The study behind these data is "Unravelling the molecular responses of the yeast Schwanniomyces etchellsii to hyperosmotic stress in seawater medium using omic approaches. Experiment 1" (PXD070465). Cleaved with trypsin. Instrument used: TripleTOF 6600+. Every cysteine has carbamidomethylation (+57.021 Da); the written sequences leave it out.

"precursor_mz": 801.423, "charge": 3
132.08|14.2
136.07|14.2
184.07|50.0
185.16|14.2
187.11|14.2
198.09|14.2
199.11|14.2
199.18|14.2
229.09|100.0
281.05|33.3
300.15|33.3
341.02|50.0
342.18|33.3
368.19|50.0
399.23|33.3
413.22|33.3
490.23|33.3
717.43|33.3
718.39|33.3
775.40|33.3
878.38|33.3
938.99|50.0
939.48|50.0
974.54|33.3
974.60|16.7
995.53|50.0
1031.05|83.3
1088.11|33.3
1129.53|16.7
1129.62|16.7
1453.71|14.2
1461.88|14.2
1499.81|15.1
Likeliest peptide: NNIAIDVINFGEEAVNTAKLEK [uncertain]
Neutral mass: 2401.247 Da
Explained peaks: 229.09 [b(2)] | 342.18 [b(3)] | 399.23 [int. AIDV] | 413.22 [b(4)] | 775.40 [y(14)(2+)] | 938.99 [y(17)(2+)] | 995.53 [y(18)(2+)] | 1031.05 [y(19)(2+)]